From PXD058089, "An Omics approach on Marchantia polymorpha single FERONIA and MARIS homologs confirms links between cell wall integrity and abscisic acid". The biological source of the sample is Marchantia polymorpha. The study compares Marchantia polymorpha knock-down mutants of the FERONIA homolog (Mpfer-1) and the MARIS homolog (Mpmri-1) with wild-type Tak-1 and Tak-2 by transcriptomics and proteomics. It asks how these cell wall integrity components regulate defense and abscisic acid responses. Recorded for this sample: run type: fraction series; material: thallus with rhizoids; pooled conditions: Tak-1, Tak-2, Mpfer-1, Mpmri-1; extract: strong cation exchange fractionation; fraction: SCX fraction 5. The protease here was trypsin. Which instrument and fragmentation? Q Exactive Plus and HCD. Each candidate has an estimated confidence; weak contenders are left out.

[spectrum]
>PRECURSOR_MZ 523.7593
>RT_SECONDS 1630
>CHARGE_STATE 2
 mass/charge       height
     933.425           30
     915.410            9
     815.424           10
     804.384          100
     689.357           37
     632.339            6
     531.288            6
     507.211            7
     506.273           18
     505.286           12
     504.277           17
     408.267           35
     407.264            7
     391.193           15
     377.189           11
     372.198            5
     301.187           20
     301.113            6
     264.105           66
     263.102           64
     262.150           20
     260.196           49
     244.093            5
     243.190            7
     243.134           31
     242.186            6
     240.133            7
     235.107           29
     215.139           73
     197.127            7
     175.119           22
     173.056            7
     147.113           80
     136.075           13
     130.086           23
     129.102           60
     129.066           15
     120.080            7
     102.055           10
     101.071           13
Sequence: LEN[+0.9840]GQLESR - firm
Share of listed intensity explained: 40%; Bonds covered: 8 of 8; Organism: Marchantia polymorpha; Observed mass: 1045.504 Da; Order not shown by the fragments: none
Marked peaks:
| m/z | ion |
|---|---|
| 101.071 | imm(Q) |
| 102.055 | imm(E) |
| 175.119 | y1 |
| 215.139 | a2 |
| 243.134 | b2 |
| 262.150 | y2 |
| 301.113 | N[+0.9840]GQ internal |
| 391.193 | y3 |
| 504.277 | y4 |
| 632.339 | y5 |
| 689.357 | y6 |
| 804.384 | y7 |
| 915.410 | y8-H2O |
| 933.425 | y8 |